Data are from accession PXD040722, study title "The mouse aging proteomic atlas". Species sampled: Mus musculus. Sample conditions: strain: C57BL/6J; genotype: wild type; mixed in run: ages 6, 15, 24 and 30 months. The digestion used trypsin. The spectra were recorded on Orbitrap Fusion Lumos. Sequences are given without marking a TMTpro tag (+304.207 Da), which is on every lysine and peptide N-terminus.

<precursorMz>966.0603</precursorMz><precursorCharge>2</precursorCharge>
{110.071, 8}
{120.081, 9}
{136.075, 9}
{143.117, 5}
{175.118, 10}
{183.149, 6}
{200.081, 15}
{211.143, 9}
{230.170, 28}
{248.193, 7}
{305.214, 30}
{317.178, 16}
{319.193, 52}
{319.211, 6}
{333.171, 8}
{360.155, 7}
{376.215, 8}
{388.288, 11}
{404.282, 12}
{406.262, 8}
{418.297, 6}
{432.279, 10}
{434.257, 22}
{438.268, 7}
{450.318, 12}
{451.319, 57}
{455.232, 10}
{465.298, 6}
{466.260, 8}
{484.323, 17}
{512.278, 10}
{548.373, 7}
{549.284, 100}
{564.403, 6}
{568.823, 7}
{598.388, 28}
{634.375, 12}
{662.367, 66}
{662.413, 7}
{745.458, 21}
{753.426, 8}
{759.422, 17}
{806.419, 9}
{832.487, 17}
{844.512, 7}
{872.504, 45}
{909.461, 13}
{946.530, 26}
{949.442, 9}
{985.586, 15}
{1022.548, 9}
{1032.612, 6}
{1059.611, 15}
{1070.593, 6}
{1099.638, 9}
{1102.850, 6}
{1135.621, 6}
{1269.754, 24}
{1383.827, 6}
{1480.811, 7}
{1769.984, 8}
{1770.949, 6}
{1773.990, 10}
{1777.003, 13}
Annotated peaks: 451.319 y1, 598.388 y2, 745.458 y3, 832.487 y4, 946.530 y5, 1059.611 y6, 1269.754 y8, 434.257 b1, 549.284 b2, 662.367 b3, 759.422 b4, 872.504 b5, 985.586 b6, 1099.638 b7, 1480.811 b10, 406.262 a1, 634.375 a3, 844.512 a5, 183.149 int LP-28, 211.143 int LP, 438.268 int PIIN, 120.081 imm F, 305.214 intact tag
Sequence: EDLPIINSFFK (confidence 0.99)
Modified residues: only the fixed ones
Elemental formula: C79[13C]14H145N15[15N]4O24
Calculated mass: 1930.1061 Da
Mass error: -0.0 ppm
Intensity explained: 57%
Protein's organism: Mus musculus